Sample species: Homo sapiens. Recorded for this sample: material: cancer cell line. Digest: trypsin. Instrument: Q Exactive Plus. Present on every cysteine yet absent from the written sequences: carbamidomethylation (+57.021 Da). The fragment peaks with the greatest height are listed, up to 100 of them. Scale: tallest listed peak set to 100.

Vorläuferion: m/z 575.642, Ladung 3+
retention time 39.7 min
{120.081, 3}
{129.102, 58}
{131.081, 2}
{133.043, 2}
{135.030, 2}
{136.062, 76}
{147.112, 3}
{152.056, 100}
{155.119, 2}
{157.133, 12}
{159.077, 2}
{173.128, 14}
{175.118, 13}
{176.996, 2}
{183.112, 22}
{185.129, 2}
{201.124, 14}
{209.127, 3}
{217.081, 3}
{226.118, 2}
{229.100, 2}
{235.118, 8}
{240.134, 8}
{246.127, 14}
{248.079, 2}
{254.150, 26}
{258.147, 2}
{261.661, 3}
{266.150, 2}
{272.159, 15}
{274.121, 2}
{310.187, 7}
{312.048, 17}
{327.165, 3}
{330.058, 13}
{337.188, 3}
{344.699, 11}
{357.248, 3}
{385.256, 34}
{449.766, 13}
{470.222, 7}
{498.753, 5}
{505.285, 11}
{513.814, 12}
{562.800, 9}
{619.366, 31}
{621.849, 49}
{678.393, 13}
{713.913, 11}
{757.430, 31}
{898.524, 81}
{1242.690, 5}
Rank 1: ISAISEKPLS[Phospho]PHPIR (very strong)
Modified residues: phosphorylation on S10; Formula: C74H126N21O24P; Matched intensity: 58%; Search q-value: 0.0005
Ion assignments: 175.118: y1, 385.256: y3, 261.661: y4++, 619.366: y5, 310.187: y5++, 498.753: y8++, 562.800: y9++, 201.124: b2, 272.159: b3, 505.285: y4-NH3, 344.699: y6-H3PO4++, 898.524: y8-H3PO4, 449.766: y8-H3PO4++, 513.814: y9-H3PO4++, 678.393: y12-H3PO4++, 713.913: y13-H3PO4++, 757.430: y14-H3PO4++, 183.112: b2-H2O, 254.150: b3-H2O, 1242.690: b12-H3PO4, 621.849: b12-H3PO4++, 173.128: a2, 131.081: int(SA-CO), 157.133: int(AI-CO), 159.077: int(SA), 185.129: int(AI), 217.081: int(SE), 235.118: int(PH)